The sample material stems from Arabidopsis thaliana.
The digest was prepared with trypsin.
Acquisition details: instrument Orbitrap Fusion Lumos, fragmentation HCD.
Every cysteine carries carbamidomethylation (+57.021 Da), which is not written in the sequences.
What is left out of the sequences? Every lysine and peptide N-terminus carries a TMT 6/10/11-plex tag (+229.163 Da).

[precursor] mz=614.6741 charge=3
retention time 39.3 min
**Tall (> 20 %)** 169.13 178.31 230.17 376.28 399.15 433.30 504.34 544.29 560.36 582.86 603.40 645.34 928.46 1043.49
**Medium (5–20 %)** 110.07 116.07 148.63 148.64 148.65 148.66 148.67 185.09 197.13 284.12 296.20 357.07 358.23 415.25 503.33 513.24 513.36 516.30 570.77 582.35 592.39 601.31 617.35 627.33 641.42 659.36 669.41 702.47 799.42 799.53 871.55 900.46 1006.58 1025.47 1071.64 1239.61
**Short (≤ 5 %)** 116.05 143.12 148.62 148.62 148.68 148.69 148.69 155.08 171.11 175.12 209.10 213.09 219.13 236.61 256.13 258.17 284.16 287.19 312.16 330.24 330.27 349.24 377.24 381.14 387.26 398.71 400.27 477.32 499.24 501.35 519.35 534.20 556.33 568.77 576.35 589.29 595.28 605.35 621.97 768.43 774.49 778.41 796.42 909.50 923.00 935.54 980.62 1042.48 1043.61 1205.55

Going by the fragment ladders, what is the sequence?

The precursor ion at m/z 614.6741 carries charge 3+, so its neutral mass is 1841.000 Da.

y series | from C-terminus | start H2O + H+ (19.018):
y1 376.28: +357.26 = K(+229.16)
y2 433.30: +57.02 = G
y3 504.34: +71.04 = A
y4 603.40: +99.06 = V
y5 702.47: +99.07 = V
y6 799.53: +97.06 = P
Gap between the last y ion and the whole peptide (MH+): 1042.48 = residues not identified by this step

Here is the b series, read from the N-terminus and starting from a proton (1.007):
b1 287.19: +286.18 = G with the terminal +229.16
b2 415.25: +128.06 = Q
b3 544.29: +129.04 = E
b4 645.34: +101.05 = T
b6 799.42: +154.08 = perhaps G + P (order unknown)
b7 928.46: +129.04 = E
b8 1043.49: +115.03 = D
b10 1239.61: +196.12 = perhaps P + V (order unknown)

These singly charged ions give only part of the sequence: GQET<154.08>EDPVVAGK.

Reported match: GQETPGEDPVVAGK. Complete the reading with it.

154.08 = PG (calculated 154.074)
Calculated mass 1840.994 Da; observed 1841.000 Da.

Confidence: secure
Peak identities:
- 504.34: y3
- 433.30: y2
- 645.34: b4
- 1043.49: b8
- 603.40: y4
- 399.15: internal PGED
- 230.17: intact tag
- 169.13: internal PV-CO
- 928.46: b7
- 544.29: b3
- 376.28: y1
- 197.13: internal PV
- 627.33: b4-H2O
- 799.53: y6
- 1025.47: b8-H2O
- 799.42: b6
- 702.47: y5
- 284.12: internal PGE
- 900.46: a7
- 617.35: a4
- 296.20: internal PVV
- 1239.61: b10
- 415.25: b2
- 185.09: internal DP-CO
- 516.30: a3
- 287.19: b1
- 312.16: internal DPV
- 778.41: y13++
- 155.08: internal PG
- 213.09: internal DP
- 595.28: internal PGEDPV
- 256.13: internal TPG
- 387.26: a2
- 400.27: y6++
- 143.12: internal VA-CO
- 171.11: internal VA